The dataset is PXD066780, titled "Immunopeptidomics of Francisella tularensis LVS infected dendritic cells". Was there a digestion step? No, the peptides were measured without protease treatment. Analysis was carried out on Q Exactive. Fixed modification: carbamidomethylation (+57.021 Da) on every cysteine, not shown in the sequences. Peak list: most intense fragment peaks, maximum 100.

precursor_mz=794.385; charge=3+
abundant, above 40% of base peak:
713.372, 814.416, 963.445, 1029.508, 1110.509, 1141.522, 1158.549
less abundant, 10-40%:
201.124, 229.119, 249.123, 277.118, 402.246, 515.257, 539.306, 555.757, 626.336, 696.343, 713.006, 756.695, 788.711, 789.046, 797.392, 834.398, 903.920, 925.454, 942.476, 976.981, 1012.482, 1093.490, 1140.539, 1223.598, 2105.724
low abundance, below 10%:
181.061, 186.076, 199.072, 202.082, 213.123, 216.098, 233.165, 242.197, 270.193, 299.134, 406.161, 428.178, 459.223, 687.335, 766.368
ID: IDNSKEFEFIESQTSSHRIN - 0.99
Formula: C102H157N29O37
Monoisotopic mass: 2380.1295 Da
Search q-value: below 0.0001
Source protein: C-type lectin domain family 7 member A (Clec7a, Q6QLQ4)
Taxon: Mus musculus
Precursor neutral mass: 2380.133 Da
Peak assignments: y(3) 402.246, y(4) 539.306, y(5) 626.336, y(6) 713.372, y(7) 814.416, y(8) 942.476, y(9) 1029.508, y(9)^2 515.257, y(10) 1158.549, b(2) 229.119, b(6) 687.335, b(7) 834.398, b(8) 963.445, b(9) 1110.509, b(9)^2 555.757, b(10) 1223.598, y(6)-17 696.343, y(7)-17 797.392, y(8)-17 925.454, y(9)-17 1012.482, y(10)-18 1140.539, y(10)-17 1141.522, y(15)-17^2 903.920, b(9)-17 1093.490, a(2) 201.124, precursor-17^3 788.711, int. NS 202.082, int. SQ 216.098, int. RI-28 242.197, int. EF-28 249.123, int. RI 270.193, int. EF 277.118, int. EFE 406.161, int. NSKE 459.223, precursor-17^3 isotope 789.046